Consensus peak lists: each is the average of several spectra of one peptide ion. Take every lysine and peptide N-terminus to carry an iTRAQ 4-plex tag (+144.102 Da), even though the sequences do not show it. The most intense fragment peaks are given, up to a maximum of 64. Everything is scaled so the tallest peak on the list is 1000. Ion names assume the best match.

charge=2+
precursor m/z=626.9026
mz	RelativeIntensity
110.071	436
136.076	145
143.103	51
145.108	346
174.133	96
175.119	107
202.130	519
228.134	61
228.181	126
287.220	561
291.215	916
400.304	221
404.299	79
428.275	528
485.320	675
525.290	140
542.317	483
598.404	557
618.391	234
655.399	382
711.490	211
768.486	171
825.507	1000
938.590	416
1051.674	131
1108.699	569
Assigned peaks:
291.215  y1
428.275  y2
542.317  y3
655.399  y4
768.486  y5
938.590  y7
1051.674  y8
202.130  b1
485.320  b4
598.404  b5
711.490  b6
525.290  y3-17
174.133  a1
287.220  a2
400.304  a3
618.391  precursor-17^2
228.134  int(IN)
110.071  Imm-H
145.108  intact tag
Plausible peptides:
- GIIGLINHK (confidence 99%)
Mods: only the fixed ones
Share of listed intensity explained: 77%
Bonds covered: 7 of 8

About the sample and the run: Organism(s): Plasmodium falciparum. The technique used to fragment the peptides was HCD.